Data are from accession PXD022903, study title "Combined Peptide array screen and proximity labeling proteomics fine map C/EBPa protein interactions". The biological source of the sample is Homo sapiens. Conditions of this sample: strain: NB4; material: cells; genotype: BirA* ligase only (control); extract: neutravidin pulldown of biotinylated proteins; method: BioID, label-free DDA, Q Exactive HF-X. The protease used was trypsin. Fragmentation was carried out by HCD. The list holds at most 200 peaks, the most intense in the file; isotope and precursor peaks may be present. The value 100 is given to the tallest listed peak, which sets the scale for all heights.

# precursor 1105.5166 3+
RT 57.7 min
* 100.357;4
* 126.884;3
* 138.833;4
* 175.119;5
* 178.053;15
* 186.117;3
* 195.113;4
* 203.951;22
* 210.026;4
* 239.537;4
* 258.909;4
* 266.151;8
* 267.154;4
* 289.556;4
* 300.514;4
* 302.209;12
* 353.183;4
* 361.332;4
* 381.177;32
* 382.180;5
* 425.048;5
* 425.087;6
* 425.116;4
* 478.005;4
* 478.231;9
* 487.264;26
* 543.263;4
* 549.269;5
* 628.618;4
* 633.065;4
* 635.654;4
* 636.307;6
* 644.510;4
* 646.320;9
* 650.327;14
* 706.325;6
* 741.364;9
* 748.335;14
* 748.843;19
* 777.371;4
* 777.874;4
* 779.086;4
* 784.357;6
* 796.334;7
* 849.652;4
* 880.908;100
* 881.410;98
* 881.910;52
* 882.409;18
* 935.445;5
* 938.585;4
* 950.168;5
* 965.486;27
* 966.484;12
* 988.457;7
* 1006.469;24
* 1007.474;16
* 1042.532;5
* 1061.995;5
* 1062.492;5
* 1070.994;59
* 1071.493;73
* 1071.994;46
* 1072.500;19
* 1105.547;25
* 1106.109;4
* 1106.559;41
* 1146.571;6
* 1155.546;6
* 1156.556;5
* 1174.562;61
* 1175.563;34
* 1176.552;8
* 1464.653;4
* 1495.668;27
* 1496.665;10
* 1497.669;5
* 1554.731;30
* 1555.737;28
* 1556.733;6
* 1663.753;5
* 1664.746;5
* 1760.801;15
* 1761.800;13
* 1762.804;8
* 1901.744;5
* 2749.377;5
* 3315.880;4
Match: GPGAHASGAAGTAPAPPGEPPAPGTC[+57.0215]DPAFYPSQR, high, 90%
Modified residues: carbamidomethylation on C26 | Formula: C144H212N42O47S | Error: +2.1 ppm | Intensity explained: 76% | Source protein: Homeobox protein unc-4 homolog (UNCX, A6NJT0) | Residues: 256-290 | Order taken from the database: G1-A9, G11-A13, P14-A15, P17-E19, P21-A22, P23-D27, P28-F30, P32-Q34
Matched peaks: 175.119 y1, 195.113 int PP, 266.151 int PAP, 381.177 int PPGE, 382.180 int AFY, 478.231 int PPGEP, 487.264 y4, 543.263 b14-H2O(2+), 549.269 int PAPPGE, 636.307 b16(2+), 650.327 y5, 706.325 b9, 748.335 y13(2+), 748.843 y13(2+) isotope, 777.371 b10, 880.908 y16(2+), 881.410 y16(2+) isotope, 881.910 y16(2+) 2nd isotope, 882.409 y16(2+) 3rd isotope, 965.486 y8, 966.484 y8 isotope, 988.457 b13-H2O, 1006.469 b13, 1007.474 b13 isotope, 1061.995 y20-H2O(2+), 1062.492 y20-H2O(2+) isotope, 1070.994 y20(2+), 1071.493 y20(2+) isotope, 1071.994 y20(2+) 2nd isotope, 1072.500 y20(2+) 3rd isotope, 1146.571 a15, 1174.562 b15, 1175.563 b15 isotope, 1495.668 y13, 1496.665 y13 isotope, 1497.669 y13 2nd isotope, 1554.731 b19, 1555.737 b19 isotope, 1556.733 b19 2nd isotope, 1663.753 y15, 1664.746 y15 isotope, 1760.801 y16, 1761.800 y16 isotope, 1762.804 y16 2nd isotope